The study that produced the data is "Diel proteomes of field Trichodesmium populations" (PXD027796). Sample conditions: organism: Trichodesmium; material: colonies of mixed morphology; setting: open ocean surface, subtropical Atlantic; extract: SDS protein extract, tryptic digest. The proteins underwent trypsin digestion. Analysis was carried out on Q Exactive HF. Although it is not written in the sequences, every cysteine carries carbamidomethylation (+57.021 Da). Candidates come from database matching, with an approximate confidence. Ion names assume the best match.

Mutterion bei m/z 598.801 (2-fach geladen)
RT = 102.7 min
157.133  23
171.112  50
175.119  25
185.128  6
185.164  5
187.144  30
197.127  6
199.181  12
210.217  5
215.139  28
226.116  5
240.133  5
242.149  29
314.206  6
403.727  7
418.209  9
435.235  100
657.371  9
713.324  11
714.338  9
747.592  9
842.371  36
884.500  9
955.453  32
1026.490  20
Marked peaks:
175.119,y1
435.235,y3
713.324,y5
842.371,y6
955.453,y7
1026.490,y8
171.112,b2
242.149,b3
418.209,y3-NH3
157.133,int AI-CO
185.128,int AI
Leading candidate: VAAIEYDPYR, 0.99
Modified residues: none; Chemical formula: C55H81N13O17; Calculated mass: 1195.5873 Da; Explained intensity: 70%; Order taken from the database: V1-A2, Y6-D7, P8-Y9